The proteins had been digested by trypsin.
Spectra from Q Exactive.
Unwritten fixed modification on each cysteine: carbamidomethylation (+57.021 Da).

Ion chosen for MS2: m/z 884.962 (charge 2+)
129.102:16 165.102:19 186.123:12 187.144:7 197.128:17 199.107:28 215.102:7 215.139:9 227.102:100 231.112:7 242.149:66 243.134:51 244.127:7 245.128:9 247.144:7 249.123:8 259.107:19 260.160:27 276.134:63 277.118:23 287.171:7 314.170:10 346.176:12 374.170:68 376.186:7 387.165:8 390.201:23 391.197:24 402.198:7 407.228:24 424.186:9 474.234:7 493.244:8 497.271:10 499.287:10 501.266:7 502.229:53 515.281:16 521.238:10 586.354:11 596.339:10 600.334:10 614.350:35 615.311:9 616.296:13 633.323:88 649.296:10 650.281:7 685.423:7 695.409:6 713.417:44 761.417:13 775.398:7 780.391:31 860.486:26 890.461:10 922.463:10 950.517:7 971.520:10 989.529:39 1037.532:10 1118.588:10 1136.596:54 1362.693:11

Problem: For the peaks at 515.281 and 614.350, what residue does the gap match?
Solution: Gap of 99.069 observed, consistent with residue mass 99.068 for valine (V).

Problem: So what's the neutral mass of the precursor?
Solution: Result 1767.909 Da; calc: (m/z − 1.00728) × 2.

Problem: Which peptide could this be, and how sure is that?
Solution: LTGKDVVFEFPEFQL
Estimated confidence: 99%

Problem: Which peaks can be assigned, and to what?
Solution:
260.160	y2
407.228	y3
633.323	y5
780.391	y6
215.139	b2
515.281	b5
614.350	b6
713.417	b7
860.486	b8
989.529	b9
1136.596	b10
1362.693	b12
242.149	y2-H2O
243.134	y2-NH3
390.201	y3-NH3
615.311	y5-H2O
616.296	y5-NH3
197.128	b2-H2O
497.271	b5-H2O
596.339	b6-H2O
695.409	b7-H2O
971.520	b9-H2O
1118.588	b10-H2O
187.144	a2
586.354	a6
685.423	a7
186.123	int. GK
199.107	int. PE-CO
215.102	int. DV
227.102	int. PE
244.127	int. KD
245.128	int. FP
247.144	int. VF
249.123	int. FE-CO
259.107	int. FE-H2O
276.134	int. FQ
277.118	int. FE
287.171	int. TGK
314.170	int. DVV
374.170	int. EFP
376.186	int. VFE
402.198	int. TGKD
424.186	int. FEF
502.229	int. PEFQ
521.238	int. FEFP

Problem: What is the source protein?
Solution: 40S ribosomal protein S7 (rps7, A0A8P4GIZ6), residues 180 to 194.

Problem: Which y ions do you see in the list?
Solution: y2, y3, y5 and y6.